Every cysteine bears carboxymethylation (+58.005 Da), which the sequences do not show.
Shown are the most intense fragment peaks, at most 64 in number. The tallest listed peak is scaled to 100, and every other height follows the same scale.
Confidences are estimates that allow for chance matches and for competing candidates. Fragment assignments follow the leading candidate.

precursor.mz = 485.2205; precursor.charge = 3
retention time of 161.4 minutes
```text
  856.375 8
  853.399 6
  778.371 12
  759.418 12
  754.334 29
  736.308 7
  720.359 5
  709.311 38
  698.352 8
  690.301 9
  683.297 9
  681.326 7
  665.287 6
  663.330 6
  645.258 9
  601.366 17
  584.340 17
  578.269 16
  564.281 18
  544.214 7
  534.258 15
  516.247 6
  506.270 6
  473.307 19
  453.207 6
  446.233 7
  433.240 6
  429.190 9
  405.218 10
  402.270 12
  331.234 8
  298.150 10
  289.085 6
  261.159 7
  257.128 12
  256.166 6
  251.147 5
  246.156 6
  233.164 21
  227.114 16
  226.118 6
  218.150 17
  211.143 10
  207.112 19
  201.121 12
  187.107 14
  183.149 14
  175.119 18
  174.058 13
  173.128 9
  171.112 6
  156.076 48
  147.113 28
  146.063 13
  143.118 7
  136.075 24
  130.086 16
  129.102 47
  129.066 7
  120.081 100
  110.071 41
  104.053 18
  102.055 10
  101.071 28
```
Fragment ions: 101.071: imm. Q, 102.055: imm. E, 104.053: imm. M, 110.071: imm. H, 120.081: imm. F, 156.076: y1, 227.114: y2, 298.150: y3, 405.218: b3, 429.190: y4, 516.247: b4-H2O, 534.258: b4, 544.214: y5, 645.258: y6, 681.326: b5
Top candidate: KFEEFQTDMAAH
P(correct): 99%
Alternative assignments: none in contention
Modified residues: none | Molecular formula: C64H92N16O21S | Theoretical neutral mass: 1452.6344 Da | Error: +3.6 ppm | Matched intensity: 35% | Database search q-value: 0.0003 | Protein: Spectrin alpha chain, non-erythrocytic 1 (SPTAN1, F7AZ46) | Peptide ends: one end was not made by the enzyme

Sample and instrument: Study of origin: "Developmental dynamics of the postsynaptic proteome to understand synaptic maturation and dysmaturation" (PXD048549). Species in the dataset: Callithrix jacchus and Mus musculus. Recorded for this sample: health: normal; time: adult; extract: postsynaptic density fraction. Protease used: trypsin. How were the spectra acquired? On Q Exactive HF-X, using HCD.